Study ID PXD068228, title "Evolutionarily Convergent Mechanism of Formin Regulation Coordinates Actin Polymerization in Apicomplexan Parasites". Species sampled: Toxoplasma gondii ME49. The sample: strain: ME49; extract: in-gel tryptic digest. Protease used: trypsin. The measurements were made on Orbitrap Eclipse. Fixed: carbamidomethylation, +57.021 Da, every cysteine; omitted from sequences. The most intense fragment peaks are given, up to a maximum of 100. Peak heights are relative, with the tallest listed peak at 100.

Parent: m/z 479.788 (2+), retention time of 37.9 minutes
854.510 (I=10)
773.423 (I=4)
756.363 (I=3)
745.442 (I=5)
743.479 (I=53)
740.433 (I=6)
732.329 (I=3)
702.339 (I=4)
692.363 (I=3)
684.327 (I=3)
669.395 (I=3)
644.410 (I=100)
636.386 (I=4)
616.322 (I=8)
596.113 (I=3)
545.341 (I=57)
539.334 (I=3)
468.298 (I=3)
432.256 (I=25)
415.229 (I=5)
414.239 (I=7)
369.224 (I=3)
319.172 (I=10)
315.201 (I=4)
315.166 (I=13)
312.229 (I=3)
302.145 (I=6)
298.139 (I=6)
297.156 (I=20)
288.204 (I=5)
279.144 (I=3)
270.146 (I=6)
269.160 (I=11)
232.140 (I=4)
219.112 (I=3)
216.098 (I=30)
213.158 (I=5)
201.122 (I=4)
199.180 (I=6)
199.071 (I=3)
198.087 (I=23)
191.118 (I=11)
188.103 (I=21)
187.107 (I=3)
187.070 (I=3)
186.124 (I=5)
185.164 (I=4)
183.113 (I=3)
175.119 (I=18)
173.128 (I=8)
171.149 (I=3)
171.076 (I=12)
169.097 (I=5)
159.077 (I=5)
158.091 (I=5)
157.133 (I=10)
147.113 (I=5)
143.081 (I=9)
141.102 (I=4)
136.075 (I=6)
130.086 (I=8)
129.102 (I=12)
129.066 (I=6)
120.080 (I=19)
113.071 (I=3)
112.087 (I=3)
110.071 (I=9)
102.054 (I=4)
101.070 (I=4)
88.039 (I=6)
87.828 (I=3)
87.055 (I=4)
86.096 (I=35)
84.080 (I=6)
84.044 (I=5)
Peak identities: 644.410 is y6+, 545.341 is y5+, 743.479 is y7+, 86.096 is Imm-L/I, 216.098 is b2+, 432.256 is y4+, 198.087 is b2-H2O+, 188.103 is a2+, 297.156 is b3-H2O+, 175.119 is y1+, 315.166 is b3+, 319.172 is y3+, 173.128 is int TV-CO, 298.139 is b3-NH3+, 302.145 is y3-NH3+, 415.229 is y4-NH3+, 213.158 is int VI, 158.091 is y1-NH3+, 185.164 is int VI-CO, 232.140 is y2+, 201.122 is int TV, 87.055 is a1+, 312.229 is int VVI, 199.071 is b2-NH3+, 112.087 is Imm-R-NH3, 183.113 is int TV-H2O
Possible sequences:
  NTVVILSGR [confident]
PTMs: none
Bond coverage: 7 of 8
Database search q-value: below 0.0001
Measured neutral mass: 957.561 Da
Order taken from the database: N1-T2